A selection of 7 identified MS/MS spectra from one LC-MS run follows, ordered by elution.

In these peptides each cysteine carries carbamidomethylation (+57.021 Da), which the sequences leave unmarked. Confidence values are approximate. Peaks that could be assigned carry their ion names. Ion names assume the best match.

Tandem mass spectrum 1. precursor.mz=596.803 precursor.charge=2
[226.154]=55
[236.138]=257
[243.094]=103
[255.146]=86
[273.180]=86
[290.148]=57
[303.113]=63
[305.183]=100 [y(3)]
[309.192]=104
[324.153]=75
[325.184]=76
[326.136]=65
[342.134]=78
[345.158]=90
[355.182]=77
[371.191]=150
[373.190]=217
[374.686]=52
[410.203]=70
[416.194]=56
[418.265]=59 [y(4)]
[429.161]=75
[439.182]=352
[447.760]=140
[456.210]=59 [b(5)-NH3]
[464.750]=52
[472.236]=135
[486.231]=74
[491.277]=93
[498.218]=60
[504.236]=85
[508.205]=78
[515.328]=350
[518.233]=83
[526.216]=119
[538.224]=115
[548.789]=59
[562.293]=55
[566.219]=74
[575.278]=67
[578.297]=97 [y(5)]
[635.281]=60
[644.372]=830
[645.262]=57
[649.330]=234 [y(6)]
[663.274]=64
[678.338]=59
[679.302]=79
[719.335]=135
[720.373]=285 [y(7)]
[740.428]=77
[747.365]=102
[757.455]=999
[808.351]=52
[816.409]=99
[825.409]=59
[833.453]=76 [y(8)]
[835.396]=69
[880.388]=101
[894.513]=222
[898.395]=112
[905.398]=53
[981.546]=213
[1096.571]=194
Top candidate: STGNLAACIASK
Certainty: 90%
Mods: only the fixed ones; Theoretical neutral mass: 1191.5918 Da; Bond coverage: 6 of 11; Stretches of unproven order: S1-N4, A10-K12

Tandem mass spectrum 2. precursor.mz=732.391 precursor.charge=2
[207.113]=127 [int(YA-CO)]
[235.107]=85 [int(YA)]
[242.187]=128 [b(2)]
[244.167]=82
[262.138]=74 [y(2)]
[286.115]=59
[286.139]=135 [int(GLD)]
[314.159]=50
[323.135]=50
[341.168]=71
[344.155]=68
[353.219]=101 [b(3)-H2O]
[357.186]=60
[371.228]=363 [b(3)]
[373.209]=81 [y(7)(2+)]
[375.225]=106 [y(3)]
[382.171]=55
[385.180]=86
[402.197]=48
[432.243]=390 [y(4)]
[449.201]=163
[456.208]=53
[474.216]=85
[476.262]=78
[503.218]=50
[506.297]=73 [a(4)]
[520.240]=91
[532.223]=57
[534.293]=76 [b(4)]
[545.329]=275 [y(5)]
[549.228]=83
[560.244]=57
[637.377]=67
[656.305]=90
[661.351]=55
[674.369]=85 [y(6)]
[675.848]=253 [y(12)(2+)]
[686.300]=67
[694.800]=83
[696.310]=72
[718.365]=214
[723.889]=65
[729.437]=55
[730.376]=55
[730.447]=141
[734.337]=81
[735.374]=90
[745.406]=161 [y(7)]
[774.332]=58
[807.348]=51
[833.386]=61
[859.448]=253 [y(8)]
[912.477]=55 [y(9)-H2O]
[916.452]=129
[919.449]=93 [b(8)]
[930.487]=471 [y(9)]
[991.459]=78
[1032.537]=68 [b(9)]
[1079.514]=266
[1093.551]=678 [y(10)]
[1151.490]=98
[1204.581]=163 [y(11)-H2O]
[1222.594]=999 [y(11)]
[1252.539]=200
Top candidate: LKEYANAEIGLDK
Certainty: 99%
Mods: none; Theoretical neutral mass: 1462.7668 Da; Bond coverage: 11 of 12; Stretches of unproven order: D12-K13
Likely also present: GNNVYGPNQFPEK [z=2] - b(3) 286.115, b(4) 385.180, y(8) 916.452, y(9) 1079.514

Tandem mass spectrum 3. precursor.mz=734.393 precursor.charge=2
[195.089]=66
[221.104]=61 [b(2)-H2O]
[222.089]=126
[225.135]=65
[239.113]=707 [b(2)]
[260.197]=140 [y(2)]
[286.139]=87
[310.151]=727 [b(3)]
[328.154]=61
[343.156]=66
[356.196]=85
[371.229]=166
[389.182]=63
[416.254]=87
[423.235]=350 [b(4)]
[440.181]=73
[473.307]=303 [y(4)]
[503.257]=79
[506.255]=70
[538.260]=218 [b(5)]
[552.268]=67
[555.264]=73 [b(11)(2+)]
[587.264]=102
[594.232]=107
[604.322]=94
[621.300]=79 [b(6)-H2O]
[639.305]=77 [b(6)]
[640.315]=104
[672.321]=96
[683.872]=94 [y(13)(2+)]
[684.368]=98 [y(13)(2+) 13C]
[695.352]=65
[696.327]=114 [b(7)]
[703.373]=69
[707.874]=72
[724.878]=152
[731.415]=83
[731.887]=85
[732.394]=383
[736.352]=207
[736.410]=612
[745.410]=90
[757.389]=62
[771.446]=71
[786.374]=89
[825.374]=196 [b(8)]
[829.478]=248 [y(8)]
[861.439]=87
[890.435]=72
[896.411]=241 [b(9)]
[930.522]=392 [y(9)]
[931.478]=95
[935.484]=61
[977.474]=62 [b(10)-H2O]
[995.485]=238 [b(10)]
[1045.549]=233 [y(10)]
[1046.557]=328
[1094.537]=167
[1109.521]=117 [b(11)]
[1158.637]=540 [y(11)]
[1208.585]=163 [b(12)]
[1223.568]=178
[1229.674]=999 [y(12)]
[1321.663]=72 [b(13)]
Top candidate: THALDTGEAVNVLK
Certainty: 99%
Mods: none; Theoretical neutral mass: 1466.7729 Da; Bond coverage: 13 of 13; Stretches of unproven order: none

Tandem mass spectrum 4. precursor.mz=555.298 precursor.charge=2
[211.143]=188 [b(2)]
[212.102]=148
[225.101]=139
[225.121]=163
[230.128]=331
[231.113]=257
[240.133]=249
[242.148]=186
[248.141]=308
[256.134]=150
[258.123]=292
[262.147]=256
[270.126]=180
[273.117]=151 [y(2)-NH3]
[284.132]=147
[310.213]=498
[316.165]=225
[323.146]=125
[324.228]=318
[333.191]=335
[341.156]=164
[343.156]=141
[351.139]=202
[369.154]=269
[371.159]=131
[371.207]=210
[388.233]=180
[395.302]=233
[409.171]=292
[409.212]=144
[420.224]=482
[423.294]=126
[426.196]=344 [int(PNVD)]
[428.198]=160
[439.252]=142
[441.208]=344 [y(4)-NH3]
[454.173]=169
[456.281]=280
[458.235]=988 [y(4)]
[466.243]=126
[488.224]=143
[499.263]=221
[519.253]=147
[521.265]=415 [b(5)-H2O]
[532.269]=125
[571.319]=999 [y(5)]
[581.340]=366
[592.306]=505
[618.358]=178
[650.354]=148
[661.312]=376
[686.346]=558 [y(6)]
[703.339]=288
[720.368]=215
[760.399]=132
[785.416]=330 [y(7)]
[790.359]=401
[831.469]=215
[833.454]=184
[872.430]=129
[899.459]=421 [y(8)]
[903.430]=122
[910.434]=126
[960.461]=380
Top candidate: LPNVDIPADR
Certainty: 90%
Mods: none; Theoretical neutral mass: 1108.5877 Da; Bond coverage: 5 of 9; Stretches of unproven order: L1-P2, P7-R10

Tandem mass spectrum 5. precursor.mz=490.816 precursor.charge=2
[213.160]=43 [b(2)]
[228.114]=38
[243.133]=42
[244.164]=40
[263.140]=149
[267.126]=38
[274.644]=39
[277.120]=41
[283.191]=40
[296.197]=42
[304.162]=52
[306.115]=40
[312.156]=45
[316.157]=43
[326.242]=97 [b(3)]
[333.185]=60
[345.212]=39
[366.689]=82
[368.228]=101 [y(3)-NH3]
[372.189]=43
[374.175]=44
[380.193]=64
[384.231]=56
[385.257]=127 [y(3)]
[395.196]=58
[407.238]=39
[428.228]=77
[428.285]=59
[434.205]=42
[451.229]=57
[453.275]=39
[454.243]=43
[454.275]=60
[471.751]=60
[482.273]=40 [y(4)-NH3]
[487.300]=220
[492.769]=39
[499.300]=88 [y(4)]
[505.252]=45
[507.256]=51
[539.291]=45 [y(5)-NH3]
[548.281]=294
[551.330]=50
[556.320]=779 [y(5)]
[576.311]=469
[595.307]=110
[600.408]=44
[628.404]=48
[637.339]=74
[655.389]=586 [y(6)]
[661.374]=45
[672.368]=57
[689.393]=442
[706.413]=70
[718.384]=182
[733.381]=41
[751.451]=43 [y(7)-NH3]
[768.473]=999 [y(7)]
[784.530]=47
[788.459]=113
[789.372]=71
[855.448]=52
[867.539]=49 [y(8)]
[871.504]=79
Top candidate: LVLVGNPLR
Certainty: 99%
Mods: none; Theoretical neutral mass: 979.6179 Da; Bond coverage: 6 of 8; Stretches of unproven order: P7-R9

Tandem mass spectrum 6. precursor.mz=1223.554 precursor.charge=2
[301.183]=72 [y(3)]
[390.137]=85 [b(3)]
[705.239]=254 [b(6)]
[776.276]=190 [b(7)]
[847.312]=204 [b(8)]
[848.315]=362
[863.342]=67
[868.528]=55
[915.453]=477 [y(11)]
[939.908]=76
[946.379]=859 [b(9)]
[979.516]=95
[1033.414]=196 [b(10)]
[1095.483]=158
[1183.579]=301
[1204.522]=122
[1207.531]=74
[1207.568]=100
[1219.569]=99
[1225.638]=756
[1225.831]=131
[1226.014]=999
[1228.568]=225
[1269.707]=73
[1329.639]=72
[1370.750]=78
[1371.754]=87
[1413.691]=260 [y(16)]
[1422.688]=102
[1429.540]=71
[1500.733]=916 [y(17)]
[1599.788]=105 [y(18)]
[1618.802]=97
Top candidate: (ac)-MESDEAAAVSPQATTPSGGTGASGPK
Certainty: 90%
Mods: acetylation on the N-terminus; Theoretical neutral mass: 2445.0966 Da; Bond coverage: 8 of 25; Stretches of unproven order: M1-S3, D4-A6, P11-T15, P16-S23, G24-K26

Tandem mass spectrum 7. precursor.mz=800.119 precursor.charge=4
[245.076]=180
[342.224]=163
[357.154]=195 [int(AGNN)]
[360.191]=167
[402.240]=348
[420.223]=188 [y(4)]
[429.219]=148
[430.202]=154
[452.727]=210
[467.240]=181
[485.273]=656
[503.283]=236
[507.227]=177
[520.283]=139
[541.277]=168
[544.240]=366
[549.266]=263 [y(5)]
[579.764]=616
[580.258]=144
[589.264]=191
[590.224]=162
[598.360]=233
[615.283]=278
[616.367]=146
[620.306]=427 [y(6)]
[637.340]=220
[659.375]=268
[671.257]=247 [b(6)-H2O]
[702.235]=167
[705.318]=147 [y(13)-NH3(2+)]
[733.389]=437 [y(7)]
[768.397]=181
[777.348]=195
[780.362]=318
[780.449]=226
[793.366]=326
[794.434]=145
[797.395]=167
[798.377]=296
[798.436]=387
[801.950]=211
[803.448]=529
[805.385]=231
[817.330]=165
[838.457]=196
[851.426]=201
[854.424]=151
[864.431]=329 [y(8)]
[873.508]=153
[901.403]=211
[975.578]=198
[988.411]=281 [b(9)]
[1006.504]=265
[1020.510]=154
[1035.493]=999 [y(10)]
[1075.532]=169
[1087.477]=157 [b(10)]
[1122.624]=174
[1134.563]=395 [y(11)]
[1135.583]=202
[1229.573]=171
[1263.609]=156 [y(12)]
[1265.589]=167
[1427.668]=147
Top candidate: EVEDSELADVAAVSAGNNYEVGNMIAEAMAK
Certainty: 90%
Mods: none; Theoretical neutral mass: 3196.4540 Da; Bond coverage: 10 of 30; Stretches of unproven order: E1-D9, A11-Y19, G22-N23, A28-K31

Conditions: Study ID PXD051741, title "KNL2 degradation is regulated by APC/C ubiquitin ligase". Organism of origin: Arabidopsis thaliana. Experimental condition: extract: IgG bead affinity purification, in-gel tryptic digest. The sample was digested using trypsin. Mass spectrometer used: maXis.